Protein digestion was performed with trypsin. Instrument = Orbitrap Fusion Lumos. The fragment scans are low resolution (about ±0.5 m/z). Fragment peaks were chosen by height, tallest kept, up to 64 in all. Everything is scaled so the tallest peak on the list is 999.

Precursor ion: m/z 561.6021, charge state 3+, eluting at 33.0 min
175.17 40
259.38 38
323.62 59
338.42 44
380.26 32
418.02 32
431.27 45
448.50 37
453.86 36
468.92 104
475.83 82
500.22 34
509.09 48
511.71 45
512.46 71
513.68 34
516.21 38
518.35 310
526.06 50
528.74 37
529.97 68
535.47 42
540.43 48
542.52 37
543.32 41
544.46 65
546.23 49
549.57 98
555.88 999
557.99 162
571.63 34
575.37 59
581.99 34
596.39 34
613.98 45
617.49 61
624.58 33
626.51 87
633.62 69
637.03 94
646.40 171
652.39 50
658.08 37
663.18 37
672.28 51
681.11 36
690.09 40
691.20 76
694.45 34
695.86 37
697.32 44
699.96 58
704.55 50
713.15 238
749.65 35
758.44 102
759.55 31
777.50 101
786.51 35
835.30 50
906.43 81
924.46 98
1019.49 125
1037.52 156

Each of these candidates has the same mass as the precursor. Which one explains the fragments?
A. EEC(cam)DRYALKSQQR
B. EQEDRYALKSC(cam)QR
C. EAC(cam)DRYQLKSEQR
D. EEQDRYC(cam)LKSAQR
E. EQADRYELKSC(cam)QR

A, which is EEC(cam)DRYALKSQQR.

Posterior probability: 0.99
Labelled peaks: 175.17 [y1], 380.26 [y6 2+], 431.27 [y3], 475.83 [y11 3+], 516.21 [b4-H2O], 518.35 [y4], 555.88 [precursor-H2O 3+], 646.40 [y5], 672.28 [b5-H2O], 713.15 [y11 2+], 777.50 [y12 2+], 906.43 [b7-H2O], 924.46 [b7], 1019.49 [b8-H2O], 1037.52 [b8]